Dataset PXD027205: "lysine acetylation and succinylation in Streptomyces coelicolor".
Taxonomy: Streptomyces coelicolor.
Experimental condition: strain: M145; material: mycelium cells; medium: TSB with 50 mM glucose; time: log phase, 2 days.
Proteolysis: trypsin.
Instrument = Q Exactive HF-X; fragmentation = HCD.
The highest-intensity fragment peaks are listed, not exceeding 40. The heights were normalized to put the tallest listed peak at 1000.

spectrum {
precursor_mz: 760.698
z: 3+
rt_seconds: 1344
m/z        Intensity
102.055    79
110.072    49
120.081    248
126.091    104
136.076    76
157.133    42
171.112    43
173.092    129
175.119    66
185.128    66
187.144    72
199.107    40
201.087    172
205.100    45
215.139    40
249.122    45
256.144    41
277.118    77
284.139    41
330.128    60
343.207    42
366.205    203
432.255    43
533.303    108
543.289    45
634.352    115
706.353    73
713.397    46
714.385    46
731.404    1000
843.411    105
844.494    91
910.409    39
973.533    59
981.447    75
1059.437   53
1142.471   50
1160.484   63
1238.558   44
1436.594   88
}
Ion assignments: y7 = 731.404, immonium F = 120.081, y7++ = 366.205, b2 = 201.087, a2 = 173.092, y6 = 634.352, y5 = 533.303, immonium K(ac)-NH3 = 126.091, y8 = 844.494, b12 = 1436.594, immonium E = 102.055, int FE = 277.118, immonium Y = 136.076, y1 = 175.119, b10 = 1160.484, b3 = 330.128, y9 = 973.533, b9 = 1059.437, b10-H2O = 1142.471, immonium H = 110.072, y7-H2O = 713.397, int TF = 249.122, int PT-CO = 171.112, y4 = 432.255, int PT = 199.107
Possible identities: {"AEEYGSHDK(+42.01)TFEIPTTGTVR": 0.99}
Molecular formula: C99H150N26O36; Explained intensity: 79%; Backbone bonds with an ion: 11 of 19; Protein match: Isocitrate dehydrogenase [NADP] (idh, Q9KZF3); Position in protein: 415-434; Precursor neutral mass: 2279.072 Da; Stretches of unproven order: A1-E2, Y4-K9, G17-V19